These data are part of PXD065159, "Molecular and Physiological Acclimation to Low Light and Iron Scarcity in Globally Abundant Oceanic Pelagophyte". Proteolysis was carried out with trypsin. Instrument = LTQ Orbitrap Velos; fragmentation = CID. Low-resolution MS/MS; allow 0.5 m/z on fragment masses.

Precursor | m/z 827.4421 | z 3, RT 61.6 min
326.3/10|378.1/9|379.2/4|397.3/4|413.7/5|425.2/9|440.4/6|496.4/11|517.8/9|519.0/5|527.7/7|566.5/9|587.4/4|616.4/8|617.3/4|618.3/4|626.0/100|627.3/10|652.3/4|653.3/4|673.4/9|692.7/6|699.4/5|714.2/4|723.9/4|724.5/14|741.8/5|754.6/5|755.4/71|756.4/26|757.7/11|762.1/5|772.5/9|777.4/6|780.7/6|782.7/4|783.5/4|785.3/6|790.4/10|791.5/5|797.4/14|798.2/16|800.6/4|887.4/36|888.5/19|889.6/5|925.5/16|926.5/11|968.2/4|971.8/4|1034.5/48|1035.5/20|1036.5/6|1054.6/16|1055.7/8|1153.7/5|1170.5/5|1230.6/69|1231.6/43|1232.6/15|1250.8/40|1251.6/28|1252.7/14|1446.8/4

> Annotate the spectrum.
440.4 → y3
587.4 → y4
755.4 → y6
413.7 → y7++
925.5 → y8
1054.6 → y9
527.7 → y9++
1250.8 → y11
626.0 → y11++
1446.8 → y13
723.9 → y13++
797.4 → y14++
616.4 → b4
673.4 → b5
772.5 → b6
887.4 → b7
1034.5 → b8
517.8 → b8++
566.5 → b9++
1230.6 → b10
756.4 → y6 13C
888.5 → b7 13C
926.5 → y8 13C
1035.5 → b8 13C
1055.7 → y9 13C
1231.6 → b10 13C
1251.6 → y11 13C

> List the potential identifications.
1) (tmt)-SEGLGVDFPVPVEVAPAFHQR [near certain, 99%]

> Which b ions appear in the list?
b4, b5, b6, b7, b8, b9 and b10.

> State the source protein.
Ribokinase (PECAL_4P06230, A0A8J2SMY7), residues 549 to 569; the same sequence is also encoded elsewhere (other genes: 1).